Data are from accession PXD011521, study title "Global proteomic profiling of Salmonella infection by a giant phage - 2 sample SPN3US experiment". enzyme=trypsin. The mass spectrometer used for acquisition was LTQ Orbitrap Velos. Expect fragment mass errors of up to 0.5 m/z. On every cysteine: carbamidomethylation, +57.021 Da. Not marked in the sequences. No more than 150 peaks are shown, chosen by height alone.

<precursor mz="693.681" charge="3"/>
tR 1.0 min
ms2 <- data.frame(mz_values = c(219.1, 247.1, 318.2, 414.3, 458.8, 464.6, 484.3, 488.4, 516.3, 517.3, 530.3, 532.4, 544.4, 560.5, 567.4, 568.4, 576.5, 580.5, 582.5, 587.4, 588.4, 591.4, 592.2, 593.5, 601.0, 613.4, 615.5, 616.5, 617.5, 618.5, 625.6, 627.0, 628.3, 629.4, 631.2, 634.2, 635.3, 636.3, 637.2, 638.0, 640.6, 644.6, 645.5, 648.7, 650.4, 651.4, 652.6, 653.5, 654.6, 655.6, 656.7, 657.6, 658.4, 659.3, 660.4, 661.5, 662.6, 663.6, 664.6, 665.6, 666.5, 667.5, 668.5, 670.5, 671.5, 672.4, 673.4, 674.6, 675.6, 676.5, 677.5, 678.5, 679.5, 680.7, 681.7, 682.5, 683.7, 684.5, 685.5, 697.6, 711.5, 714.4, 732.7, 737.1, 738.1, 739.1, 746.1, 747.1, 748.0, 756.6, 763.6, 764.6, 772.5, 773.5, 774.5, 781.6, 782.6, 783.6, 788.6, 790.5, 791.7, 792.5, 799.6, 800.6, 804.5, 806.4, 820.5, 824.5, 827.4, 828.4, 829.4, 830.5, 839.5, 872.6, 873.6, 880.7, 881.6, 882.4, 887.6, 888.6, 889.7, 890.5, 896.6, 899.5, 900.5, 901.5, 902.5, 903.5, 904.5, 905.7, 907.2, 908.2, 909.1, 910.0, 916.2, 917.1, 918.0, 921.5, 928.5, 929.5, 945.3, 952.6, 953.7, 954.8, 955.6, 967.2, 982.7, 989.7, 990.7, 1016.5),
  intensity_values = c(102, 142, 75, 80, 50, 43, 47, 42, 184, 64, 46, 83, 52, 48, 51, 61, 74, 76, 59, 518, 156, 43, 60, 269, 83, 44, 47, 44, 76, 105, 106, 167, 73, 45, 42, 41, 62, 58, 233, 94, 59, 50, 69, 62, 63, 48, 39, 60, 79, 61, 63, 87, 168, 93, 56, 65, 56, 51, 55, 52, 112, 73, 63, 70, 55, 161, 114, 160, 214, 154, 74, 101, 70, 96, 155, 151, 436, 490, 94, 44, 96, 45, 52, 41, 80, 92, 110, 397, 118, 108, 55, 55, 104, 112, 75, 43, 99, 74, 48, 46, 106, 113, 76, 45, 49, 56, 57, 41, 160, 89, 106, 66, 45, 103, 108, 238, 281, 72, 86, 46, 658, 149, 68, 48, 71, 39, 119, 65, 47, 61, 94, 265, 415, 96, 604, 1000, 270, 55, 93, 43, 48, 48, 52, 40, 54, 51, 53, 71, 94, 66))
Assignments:
- y_4, 516.3
- y_5, 587.4
- y_6, 658.4
- y_7, 772.5
- y_8, 829.4
- y_10(2+), 532.4
- y_12(2+), 637.2
- y_16(2+), 881.6
- y_17(2+), 917.1
- y_18(2+), 990.7
- b_2, 247.1
- b_3, 318.2
- b_7, 806.4
- b_9, 1016.5
- b_13(2+), 711.5
- b_14(2+), 747.1
- b_15(2+), 782.6
- b_17-H2O(2+), 887.6
- a_2, 219.1
- y_4+i, 517.3
- y_5+i, 588.4
- y_6+i, 659.3
- y_8+i, 830.5
First choice: VFAYATH(ox)PIFSGNAANNLR [about even, 45%]; or VFAYATHP(ox)IFSGNAANNLR [less likely, 25%]
These differ only in where the modification sits.
Observed mass: 2078.021 Da